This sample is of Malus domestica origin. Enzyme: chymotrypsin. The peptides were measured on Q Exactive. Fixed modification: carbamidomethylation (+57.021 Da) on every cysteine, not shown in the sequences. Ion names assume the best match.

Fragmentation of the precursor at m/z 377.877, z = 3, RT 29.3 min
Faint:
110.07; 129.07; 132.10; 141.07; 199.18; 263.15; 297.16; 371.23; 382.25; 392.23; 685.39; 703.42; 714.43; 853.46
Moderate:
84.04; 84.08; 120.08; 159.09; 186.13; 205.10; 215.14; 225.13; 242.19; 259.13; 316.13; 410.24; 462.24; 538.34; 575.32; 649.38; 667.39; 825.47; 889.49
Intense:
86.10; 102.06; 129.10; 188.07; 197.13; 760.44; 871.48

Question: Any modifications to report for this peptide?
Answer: No, there is none to report.

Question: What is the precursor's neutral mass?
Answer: 1130.609 Da, from (m/z − 1.00728) × 3.

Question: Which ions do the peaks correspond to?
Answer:
mz,ion
205.10,y(1) +W
462.24,y(3) +KE
575.32,y(4) +I
703.42,y(5) +K
760.44,y(6) +G
889.49,y(7) +E
316.13,y(2)-H2O
871.48,y(7)-H2O
225.13,b(2)-H2O
102.06,a(1)
215.14,a(2)
186.13,internal GK
242.19,internal KI
371.23,internal IKE
84.08,Imm-K-NH3
86.10,Imm-L/I
159.09,Imm-W

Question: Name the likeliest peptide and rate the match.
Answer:
1. ELEGKIKEW (confident)

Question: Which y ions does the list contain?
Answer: y1, y3, y4, y5, y6 and y7.

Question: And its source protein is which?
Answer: Keratin, type I cytoskeletal 10 (KRT10, P13645, Homo sapiens), residues 173 to 181.

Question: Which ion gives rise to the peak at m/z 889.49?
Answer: Assignment for m/z 889.49: y(7), i.e. the last 7 residues (EGKIKEW), charge 1+.

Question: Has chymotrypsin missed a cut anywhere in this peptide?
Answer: 1; cleavage was missed after L2.